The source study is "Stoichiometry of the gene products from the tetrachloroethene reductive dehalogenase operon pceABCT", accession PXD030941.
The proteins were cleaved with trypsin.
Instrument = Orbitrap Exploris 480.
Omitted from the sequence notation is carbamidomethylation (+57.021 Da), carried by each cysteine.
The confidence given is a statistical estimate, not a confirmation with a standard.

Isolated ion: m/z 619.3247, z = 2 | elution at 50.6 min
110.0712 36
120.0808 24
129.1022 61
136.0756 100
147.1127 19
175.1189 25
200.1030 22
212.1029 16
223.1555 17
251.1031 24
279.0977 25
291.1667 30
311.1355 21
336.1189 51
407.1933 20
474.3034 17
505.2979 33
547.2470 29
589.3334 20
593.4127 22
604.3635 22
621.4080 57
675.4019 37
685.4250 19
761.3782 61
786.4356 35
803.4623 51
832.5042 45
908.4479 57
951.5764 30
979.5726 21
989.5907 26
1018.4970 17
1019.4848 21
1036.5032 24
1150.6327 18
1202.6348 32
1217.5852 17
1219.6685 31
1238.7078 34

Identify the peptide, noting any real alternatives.
YDGVQAVTISGK
Reliability: near certain

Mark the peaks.
129.1022 → y1-18
136.0756 → imm Y
147.1127 → y1
251.1031 → a2
279.0977 → b2
291.1667 → y3
336.1189 → b3
505.2979 → y5
604.3635 → y6
675.4019 → y7
786.4356 → y8-17
803.4623 → y8